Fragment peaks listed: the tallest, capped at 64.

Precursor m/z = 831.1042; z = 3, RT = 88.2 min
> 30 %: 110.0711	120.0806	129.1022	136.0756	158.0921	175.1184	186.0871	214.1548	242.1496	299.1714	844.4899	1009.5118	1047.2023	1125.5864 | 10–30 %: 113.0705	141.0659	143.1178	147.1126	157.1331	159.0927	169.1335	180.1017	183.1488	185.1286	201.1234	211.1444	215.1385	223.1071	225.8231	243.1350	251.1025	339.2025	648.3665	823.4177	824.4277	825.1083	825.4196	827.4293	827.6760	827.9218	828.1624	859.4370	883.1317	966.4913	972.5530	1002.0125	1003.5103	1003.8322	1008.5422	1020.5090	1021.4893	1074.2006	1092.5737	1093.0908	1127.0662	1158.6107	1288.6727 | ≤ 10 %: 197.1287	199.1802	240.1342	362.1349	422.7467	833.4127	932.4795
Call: (cam)-AIPLPIQM(ox)YYQQQPVSTSVVR, uncertain
Measured neutral mass: 2490.291 Da
Peaks accounted for: 214.1548 = a(2), 844.4899 = y(8), 158.0921 = y(1)-NH3, 136.0756 = Y immonium, 242.1496 = b(2), 1125.5864 = y(19)²⁺, 175.1184 = y(1), 648.3665 = y(6), 1020.5090 = y(17)²⁺, 972.5530 = y(9), 339.2025 = b(3), 825.4196 = prec-NH3³⁺, 825.1083 = prec-H2O³⁺, 422.7467 = y(8)²⁺

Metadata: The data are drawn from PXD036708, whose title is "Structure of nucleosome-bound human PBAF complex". The sample originates from Homo sapiens. Sample conditions: strain: Expi293F; material: purified recombinant PBAF complex bound to acetylated nucleosome; treatment: DSS cross-linking with ADP-BeF3. enzyme=trypsin. Spectra were acquired by HCD fragmentation; the instrument was Q Exactive.